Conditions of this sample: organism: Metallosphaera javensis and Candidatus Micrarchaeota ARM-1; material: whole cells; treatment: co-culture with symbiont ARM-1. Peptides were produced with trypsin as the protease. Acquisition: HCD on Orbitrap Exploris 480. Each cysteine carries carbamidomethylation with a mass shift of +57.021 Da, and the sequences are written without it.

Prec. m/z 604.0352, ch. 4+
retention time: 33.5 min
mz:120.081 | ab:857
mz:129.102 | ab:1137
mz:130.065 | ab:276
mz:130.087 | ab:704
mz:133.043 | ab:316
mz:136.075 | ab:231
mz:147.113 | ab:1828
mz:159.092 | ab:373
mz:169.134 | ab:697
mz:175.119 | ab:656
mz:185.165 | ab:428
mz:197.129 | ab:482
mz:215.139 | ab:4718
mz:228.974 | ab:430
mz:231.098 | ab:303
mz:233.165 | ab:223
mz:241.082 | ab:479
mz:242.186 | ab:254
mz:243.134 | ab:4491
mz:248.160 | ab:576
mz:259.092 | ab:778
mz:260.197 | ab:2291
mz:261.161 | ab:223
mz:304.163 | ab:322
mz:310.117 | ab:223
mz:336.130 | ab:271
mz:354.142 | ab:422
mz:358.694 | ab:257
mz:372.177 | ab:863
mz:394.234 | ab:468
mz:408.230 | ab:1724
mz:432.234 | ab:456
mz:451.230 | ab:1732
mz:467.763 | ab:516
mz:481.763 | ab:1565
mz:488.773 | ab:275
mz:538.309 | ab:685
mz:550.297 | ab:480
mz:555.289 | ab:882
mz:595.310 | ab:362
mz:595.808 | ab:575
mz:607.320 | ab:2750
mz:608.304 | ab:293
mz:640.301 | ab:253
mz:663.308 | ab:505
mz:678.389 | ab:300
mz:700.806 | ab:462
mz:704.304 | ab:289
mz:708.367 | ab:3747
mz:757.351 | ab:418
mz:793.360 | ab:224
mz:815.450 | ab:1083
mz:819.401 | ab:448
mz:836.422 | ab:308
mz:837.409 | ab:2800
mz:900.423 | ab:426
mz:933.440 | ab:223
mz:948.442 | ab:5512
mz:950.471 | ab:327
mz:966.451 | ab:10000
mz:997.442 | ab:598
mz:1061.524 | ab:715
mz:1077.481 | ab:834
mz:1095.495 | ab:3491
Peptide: DTHPVGWCPVHNLPVGM(+15.99)HDTK
Estimated probability: 90%
Theoretical neutral mass: 2412.1103 Da; Explained intensity: 19%; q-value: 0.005; Neutral mass: 2412.112 Da
Fragment matches:
y1-H2O 129.102
y1-NH3 130.087
Imm-C(cam) 133.043
y1 147.113
Imm-W 159.092
y2 248.160
b3-H2O 336.130
b3 354.142
y6-CH4SO 640.301
b12++ 700.806
y6 704.304
b13++ 757.351
b7 793.360
y8-CH4SO 836.422
y8 900.423
b17-H2O++ 948.442